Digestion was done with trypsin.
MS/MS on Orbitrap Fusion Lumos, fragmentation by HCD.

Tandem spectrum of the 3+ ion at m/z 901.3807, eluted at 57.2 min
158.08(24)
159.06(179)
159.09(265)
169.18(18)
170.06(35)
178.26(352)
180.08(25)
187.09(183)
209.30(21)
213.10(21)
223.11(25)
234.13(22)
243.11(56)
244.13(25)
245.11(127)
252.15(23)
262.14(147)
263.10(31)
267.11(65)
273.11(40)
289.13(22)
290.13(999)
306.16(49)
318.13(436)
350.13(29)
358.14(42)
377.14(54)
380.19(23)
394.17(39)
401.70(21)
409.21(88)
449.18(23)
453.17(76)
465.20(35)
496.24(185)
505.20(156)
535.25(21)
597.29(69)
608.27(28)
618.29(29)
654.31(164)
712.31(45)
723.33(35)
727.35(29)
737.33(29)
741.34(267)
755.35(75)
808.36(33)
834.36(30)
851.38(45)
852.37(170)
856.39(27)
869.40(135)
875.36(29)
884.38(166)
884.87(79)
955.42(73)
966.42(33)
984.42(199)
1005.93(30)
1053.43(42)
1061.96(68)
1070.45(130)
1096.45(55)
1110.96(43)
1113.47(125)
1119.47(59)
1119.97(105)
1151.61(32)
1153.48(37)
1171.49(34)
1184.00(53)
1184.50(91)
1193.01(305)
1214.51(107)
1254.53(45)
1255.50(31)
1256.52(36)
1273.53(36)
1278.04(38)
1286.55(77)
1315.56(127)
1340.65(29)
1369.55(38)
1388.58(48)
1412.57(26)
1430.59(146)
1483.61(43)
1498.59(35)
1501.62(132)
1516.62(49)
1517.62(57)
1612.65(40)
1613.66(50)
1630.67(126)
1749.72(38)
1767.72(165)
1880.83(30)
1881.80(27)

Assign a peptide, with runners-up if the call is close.
MWFDNQIHEADTTEDQSGTSFDK, firm

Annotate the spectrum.
W immonium	159.09
internal NQ	243.11
y2-H2O+	244.13
y2-NH3+	245.11
y2+	262.14
internal FD	263.10
internal HE	267.11
a2+	290.13
b2+	318.13
internal SFD	350.13
internal DNQ	358.14
internal FDN	377.14
internal IHE	380.19
y3+	409.21
internal WFD	449.18
internal HEAD	453.17
b3+	465.20
y4+	496.24
internal FDNQ	505.20
y5+	597.29
y6+	654.31
y7-H2O+	723.33
y7+	741.34
y8-H2O+	851.38
y8-NH3+	852.37
y8+	869.40
y16-H2O++	875.36
y9-H2O+	966.42
y9+	984.42
b18++	1053.43
y19++	1061.96
y20-NH3++	1110.96
y10+	1113.47
y20++	1119.47
y20++ 13C	1119.97
y21-H2O++	1184.00
y21-H2O++ 13C	1184.50
y21++	1193.01
y11+	1214.51
b10-H2O+	1254.53
y12+	1315.56
b11-H2O+	1369.55
y13-H2O+	1412.57
y13+	1430.59
y14-H2O+	1483.61
y14+	1501.62
y15-H2O+	1612.65
y15-H2O+ 13C	1613.66
y15+	1630.67
y16-H2O+	1749.72
y16+	1767.72

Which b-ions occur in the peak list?
b2, b3 and b18.

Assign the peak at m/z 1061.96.
That peak, m/z 1061.96, is y19++: the last 19 residues (NQIHEADTTEDQSGTSFDK), charge 2+.

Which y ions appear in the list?
y2, y3, y4, y5, y6, y7, y8, y9, y10, y11, y12, y13, y14, y15, y16, y19, y20 and y21.

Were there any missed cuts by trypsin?
Zero.